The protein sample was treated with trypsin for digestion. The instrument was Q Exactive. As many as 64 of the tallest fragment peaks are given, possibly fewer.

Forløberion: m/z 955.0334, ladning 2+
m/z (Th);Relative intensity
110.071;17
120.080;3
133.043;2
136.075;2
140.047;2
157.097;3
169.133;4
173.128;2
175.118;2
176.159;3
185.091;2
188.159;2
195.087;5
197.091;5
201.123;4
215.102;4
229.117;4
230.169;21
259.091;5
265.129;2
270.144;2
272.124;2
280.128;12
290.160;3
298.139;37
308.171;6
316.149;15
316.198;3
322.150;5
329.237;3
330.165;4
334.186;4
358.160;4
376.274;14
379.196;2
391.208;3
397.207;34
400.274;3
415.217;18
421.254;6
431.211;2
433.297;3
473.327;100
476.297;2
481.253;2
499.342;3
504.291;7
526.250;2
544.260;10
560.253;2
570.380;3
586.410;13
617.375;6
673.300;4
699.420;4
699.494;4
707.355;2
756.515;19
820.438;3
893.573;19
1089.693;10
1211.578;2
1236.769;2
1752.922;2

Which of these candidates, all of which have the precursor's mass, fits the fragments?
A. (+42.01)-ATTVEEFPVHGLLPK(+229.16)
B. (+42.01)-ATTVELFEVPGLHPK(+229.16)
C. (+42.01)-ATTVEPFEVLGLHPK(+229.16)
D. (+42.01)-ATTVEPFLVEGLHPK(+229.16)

(+42.01)-ATTVEEFPVHGLLPK(+229.16), choice A. Ion types: b and y; matched: 13 for A, 6 for B, 7 for C and 6 for D.

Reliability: confident, 99%
Fragment assignments:
- 376.27: y1
- 473.33: y2
- 586.41: y3
- 699.49: y4
- 756.52: y5
- 893.57: y6
- 1089.69: y8
- 1236.77: y9
- 215.10: b2
- 316.15: b3
- 415.22: b4
- 544.26: b5
- 673.30: b6
- 197.09: b2-H2O
- 298.14: b3-H2O
- 397.21: b4-H2O
- 526.25: b5-H2O
- 173.13: int. TV-CO
- 195.09: int. HG
- 201.12: int. TV
- 229.12: int. VE
- 259.09: int. EE
- 308.17: int. HGL
- 330.17: int. TVE
- 334.19: int. PVH
- 358.16: int. VEE
- 391.21: int. PVHG
- 421.25: int. HGLL
- 431.21: int. TTVE
- 481.25: int. FPVH
- 504.29: int. PVHGL
- 617.38: int. PVHGLL
- 110.07: imm(H)
- 120.08: imm(F)
- 230.17: intact tag